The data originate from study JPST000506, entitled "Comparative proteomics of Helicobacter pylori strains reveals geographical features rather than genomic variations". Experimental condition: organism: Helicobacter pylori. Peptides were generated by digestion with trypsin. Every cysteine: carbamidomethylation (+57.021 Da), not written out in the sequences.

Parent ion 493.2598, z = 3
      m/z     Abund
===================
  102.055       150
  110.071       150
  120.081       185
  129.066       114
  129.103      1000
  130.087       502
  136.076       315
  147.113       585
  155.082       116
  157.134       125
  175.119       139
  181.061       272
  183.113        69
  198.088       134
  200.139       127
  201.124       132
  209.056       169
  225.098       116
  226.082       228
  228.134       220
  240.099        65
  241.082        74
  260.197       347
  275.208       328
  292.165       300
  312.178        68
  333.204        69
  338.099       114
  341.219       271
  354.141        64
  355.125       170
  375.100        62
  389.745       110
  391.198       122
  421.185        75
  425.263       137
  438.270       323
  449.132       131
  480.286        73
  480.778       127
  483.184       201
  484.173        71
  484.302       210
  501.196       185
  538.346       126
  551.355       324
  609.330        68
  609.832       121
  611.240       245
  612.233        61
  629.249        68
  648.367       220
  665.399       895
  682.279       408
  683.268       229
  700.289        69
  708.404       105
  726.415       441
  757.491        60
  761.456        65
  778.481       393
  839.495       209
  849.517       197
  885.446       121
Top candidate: QNEEQALNLYKK (0.99)
Theoretical neutral mass: 1476.7573 Da; Bonds covered: 8 of 11; From protein: Putative beta-lactamase HcpD (hcpD, Q9ZMS0); Species: Helicobacter pylori; Stretches of unproven order: Q1-E4
Peak assignments: 102.055: imm. E; 129.103: y1-H2O; 130.087: y1-NH3; 136.076: imm. Y; 147.113: y1; 200.139: internal LN-CO; 225.098: b2-H2O; 226.082: b2-NH3; 228.134: internal LN; 275.208: y2; 292.165: internal YK; 333.204: y5++; 341.219: internal LNL; 354.141: b3-H2O; 355.125: b3-NH3; 389.745: y6++; 391.198: internal NLY; 425.263: y7++; 438.270: y3; 480.778: y8-NH3++; 483.184: b4-H2O; 501.196: b4; 551.355: y4; 609.330: y10-H2O++; 611.240: b5-H2O; 612.233: b5-NH3; 629.249: b5; 648.367: y5-NH3; 665.399: y5; 682.279: b6-H2O; 683.268: b6-NH3; 700.289: b6; 761.456: y6-NH3; 778.481: y6; 849.517: y7